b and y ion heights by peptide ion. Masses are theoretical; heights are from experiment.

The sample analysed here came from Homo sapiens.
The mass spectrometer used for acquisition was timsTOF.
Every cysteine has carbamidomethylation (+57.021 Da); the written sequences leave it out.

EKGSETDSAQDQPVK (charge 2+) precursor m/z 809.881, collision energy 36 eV
258.145	66	b2
402.198	69	b4
471.293	100	y4
586.320	43	y5
747.316	57	b7
872.447	38	y8
987.474	71	y9
1088.522	24	y10
1148.470	66	b11
1217.564	57	y11
1361.618	17	y13
1472.650	35	b14

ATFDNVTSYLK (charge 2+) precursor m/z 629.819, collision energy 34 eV
260.197	28	y2
423.260	15	y3
435.187	19	b4
510.292	44	y4
549.230	25	b5
611.340	37	y5
648.299	23	b6
710.408	14	y6
749.346	29	b7
824.451	78	y7
939.478	74	y8
1086.547	100	y9
1187.594	15	y10

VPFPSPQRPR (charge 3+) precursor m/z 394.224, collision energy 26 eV
272.172	20	y2
327.196	45	y5^2+
344.197	15	b3
370.712	31	y6^2+
419.238	74	y7^2+
428.273	18	y3
492.772	53	y8^2+
528.282	28	b5
541.299	100	y9^2+
653.384	12	y5
740.416	7	y6
837.469	9	y7

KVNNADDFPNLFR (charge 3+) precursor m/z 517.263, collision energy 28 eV
322.187	15	y2
323.687	43	y5^2+
397.221	23	y6^2+
435.271	31	y3
456.257	59	b4
527.294	19	b5
549.314	42	y4
642.321	22	b6
646.367	100	y5
711.344	12	y12^2+
757.348	35	b7
793.436	16	y6
904.416	25	b8
908.462	22	y7
1115.512	22	b10

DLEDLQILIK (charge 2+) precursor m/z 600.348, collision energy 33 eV
229.118	24	b2
260.197	30	y2
358.161	41	b3
373.281	54	y3
473.188	32	b4
486.365	45	y4
586.272	47	b5
614.424	45	y5
714.330	62	b6
727.508	51	y6
827.415	29	b7
842.535	100	y7
940.499	38	b8
971.577	68	y8
1053.583	15	b9
1084.661	24	y9

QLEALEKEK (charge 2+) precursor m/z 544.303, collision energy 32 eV
371.193	54	b3
404.250	35	y3
533.293	51	y4
646.377	100	y5
717.414	44	y6
846.457	68	y7
941.494	21	b8
959.541	70	y8

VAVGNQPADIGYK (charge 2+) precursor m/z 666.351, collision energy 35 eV
270.181	14	b3
310.176	18	y2
327.203	18	b4
367.198	12	y3
441.246	18	b5
480.282	13	y4
569.304	15	b6
595.309	14	y5
666.346	28	y6
666.357	32	b7
763.398	100	y7
891.457	7	y8
965.505	11	b10
1005.500	18	y9
1062.521	13	y10
1161.590	13	y11
1185.590	12	b12
1232.627	3	y12

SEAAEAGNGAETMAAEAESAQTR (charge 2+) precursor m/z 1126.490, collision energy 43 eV
404.225	83	y3
488.199	59	b5
691.337	32	y6
762.374	45	y7
891.417	23	y8
962.454	42	y9
1033.491	100	y10
1265.579	45	y12

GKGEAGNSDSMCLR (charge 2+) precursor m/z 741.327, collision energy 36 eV
372.188	65	b4
443.225	68	b5
448.234	69	y3
500.246	29	b6
614.289	63	b7
666.306	100	y5
701.321	54	b8
781.333	63	y6
816.348	54	b9
868.365	27	y7
903.380	45	b10
982.408	47	y8
1039.430	22	y9
1110.467	73	y10
1194.451	30	b12
1239.509	36	y11
1296.531	50	y12

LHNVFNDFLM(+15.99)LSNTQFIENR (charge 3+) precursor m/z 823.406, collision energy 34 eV
289.162	52	y2
418.204	92	y3
531.289	100	y4
550.780	97	b9^2+
624.298	44	b10^2+
678.357	61	y5
684.832	74	y11^2+
725.373	33	b6
741.375	47	y12^2+
806.416	53	y6
895.930	51	b15^2+
907.463	77	y7
929.444	37	y15^2+
1021.506	22	y8
1026.006	55	b17^2+
1090.528	44	b18^2+
1100.552	36	b9
1108.538	43	y9
1221.622	29	y10
1561.747	16	b13

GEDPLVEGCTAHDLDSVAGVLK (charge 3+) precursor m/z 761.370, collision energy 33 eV
260.197	16	y2
302.098	21	b3
359.265	12	y3
399.151	24	b4
416.287	22	y4
487.324	24	y5
512.235	100	b5
577.314	55	y11^2+
611.304	31	b6
612.833	15	y12^2+
663.357	44	y13^2+
673.424	27	y7
740.346	76	b7
743.372	28	y14^2+
747.830	17	b14^2+
771.883	42	y15^2+
788.451	34	y8
797.368	19	b8
805.344	38	b15^2+
836.404	56	y16^2+
848.860	18	b16^2+
885.938	77	y17^2+
898.394	25	b17^2+
901.535	11	y9
933.912	13	b18^2+
942.480	56	y18^2+
957.398	22	b9
962.423	28	b19^2+
991.007	56	y19^2+
1016.562	10	y10
1048.520	53	y20^2+
1058.446	23	b10
1153.621	31	y11
1542.758	11	y15